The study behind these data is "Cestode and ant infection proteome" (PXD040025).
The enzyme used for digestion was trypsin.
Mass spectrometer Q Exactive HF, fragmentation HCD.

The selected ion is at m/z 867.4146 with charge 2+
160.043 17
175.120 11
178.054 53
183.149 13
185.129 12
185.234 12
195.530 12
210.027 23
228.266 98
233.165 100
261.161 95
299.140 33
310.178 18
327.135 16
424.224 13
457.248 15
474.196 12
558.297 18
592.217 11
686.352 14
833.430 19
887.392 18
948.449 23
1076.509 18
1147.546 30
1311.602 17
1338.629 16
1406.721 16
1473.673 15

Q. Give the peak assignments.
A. 310.178: y2 +YK; 457.248: y3 +F; 558.297: y4 +T; 686.352: y5 +Q; 833.430: y6 +F; 948.449: y7 +D; 1076.509: y8 +Q; 1147.546: y9 +A; 1473.673: y11 +YY; 261.161: b2 +LF; 424.224: b3 +Y; 233.165: a2; 299.140: internal-YY-CO; 327.135: internal-YY

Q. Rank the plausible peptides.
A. LFYYAQDFQTFYK (confident, 99%)

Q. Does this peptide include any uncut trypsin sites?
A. It has none.

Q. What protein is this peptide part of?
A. Arylphorin subunit alpha-like (LOC112455580, A0A6J1PU04, Temnothorax curvispinosus), residues 112 to 124 (other genes whose proteins hold it: 1).

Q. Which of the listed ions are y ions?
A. y2, y3, y4, y5, y6, y7, y8, y9 and y11.

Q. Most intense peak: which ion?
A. m/z 233.165: a2, the first 2 residues (LF), charge 1+, minus CO.